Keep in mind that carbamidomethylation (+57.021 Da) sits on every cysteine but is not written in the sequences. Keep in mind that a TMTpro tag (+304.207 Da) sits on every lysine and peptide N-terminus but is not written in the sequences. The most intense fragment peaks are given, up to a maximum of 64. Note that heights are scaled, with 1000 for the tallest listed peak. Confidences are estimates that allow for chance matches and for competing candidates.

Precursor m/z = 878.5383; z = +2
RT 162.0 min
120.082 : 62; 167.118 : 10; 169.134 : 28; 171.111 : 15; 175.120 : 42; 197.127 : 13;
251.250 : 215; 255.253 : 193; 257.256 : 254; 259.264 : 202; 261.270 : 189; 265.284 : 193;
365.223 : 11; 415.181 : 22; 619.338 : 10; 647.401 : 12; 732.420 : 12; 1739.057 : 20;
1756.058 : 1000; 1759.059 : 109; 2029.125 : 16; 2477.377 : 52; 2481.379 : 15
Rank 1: AENLSVPVIGALLR (possible)
Peak identities:
m/z 175.12: y1
m/z 619.34: b3
m/z 732.42: b4
m/z 1756.06: prec

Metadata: The origin of the sample is Cricetulus griseus. Sample conditions: run type: fraction series; strain: CHO-K1 GS; material: cells; extract: tryptic peptides, high pH reversed-phase fraction; fraction: fraction 4. Proteins were digested with trypsin. Which instrument? timsTOF Pro.